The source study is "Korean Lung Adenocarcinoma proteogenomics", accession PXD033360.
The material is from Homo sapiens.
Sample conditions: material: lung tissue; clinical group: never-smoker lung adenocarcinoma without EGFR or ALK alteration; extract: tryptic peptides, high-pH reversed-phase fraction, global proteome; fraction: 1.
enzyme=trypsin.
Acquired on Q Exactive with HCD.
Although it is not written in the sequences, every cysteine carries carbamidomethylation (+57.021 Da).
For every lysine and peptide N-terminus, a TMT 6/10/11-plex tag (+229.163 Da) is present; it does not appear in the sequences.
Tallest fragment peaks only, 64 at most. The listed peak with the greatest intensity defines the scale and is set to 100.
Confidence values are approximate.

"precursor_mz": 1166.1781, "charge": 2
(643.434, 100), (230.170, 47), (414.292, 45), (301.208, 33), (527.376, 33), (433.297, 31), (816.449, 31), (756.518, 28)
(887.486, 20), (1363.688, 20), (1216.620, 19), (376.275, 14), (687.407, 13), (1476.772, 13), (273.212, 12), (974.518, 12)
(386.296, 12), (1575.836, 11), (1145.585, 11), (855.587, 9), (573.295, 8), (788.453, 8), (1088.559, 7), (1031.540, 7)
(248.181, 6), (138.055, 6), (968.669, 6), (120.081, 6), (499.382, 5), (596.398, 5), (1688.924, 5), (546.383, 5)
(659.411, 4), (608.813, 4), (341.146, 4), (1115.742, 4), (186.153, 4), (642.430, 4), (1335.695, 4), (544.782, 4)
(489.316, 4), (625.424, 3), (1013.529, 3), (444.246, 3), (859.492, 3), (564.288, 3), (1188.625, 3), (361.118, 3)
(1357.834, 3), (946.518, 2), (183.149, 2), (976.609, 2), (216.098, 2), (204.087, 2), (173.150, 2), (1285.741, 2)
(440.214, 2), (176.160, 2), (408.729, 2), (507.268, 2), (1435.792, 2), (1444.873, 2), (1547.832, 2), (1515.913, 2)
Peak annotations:
120.081	F immonium
216.098	internal ASG
230.170	cleaved tag
273.212	a1
301.208	b1
361.118	internal CEA
376.275	y1
386.296	a2
414.292	b2
433.297	y2
499.382	a3
527.376	b3
546.383	y3
625.424	y4-H2O
643.434	y4
659.411	a4
687.407	b4
756.518	y5
788.453	a5
816.449	b5
855.587	y6
859.492	a6
887.486	b6
946.518	a7
968.669	y7
974.518	b7
1013.529	b8-H2O
1031.540	b8
1088.559	b9
1115.742	y8
1145.585	b10
1188.625	a11
1216.620	b11
1335.695	a12
1357.834	y12
1363.688	b12
1444.873	y13
1476.772	b13
1515.913	y14
1575.836	b14
1688.924	b15
Proposed peptides: {"ALICEASGGGAFLVLPLGK": "near certain"}
Modifications: only the fixed ones
Chemical formula: C101[13C]8H181N23[15N]2O28S
Calculated monoisotopic mass: 2330.3438 Da
Error: -0.9 ppm
Share of listed intensity explained: 89%
Cleavages seen: 18 of 18
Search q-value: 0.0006
Organism: Homo sapiens
Observed mass: 2330.342 Da
Peptide ends: one end was not made by the enzyme